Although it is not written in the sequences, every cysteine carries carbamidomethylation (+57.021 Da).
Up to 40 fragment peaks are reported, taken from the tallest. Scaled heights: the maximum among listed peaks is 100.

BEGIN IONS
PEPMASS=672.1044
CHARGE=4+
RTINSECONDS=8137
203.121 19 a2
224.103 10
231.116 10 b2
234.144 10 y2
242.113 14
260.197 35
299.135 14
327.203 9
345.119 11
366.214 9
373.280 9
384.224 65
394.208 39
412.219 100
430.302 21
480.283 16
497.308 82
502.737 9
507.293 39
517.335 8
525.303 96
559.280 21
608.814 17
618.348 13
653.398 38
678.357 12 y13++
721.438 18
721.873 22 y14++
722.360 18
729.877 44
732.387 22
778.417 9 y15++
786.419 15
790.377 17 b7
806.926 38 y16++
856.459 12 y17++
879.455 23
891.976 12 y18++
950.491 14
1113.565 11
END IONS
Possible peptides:
1) MVAPDLYIAVGISGAIQHLAGMKDSK (0.90)
Chemical formula: C119H197N31O35S2; Precursor mass error: -5.4 ppm; Share of listed intensity explained: 16%; From protein: Electron transfer flavoprotein subunit alpha (NEMVEDRAFT_v1g181047, A7RR94); Precursor neutral mass: 2684.388 Da; Order not fixed by the main ion series: M1-V2, A3-Y7, G14-D24, S25-K26

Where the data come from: Derived from Nematostella vectensis. Proteins were subjected to digestion with trypsin. Fragmentation: HCD; instrument: Q Exactive.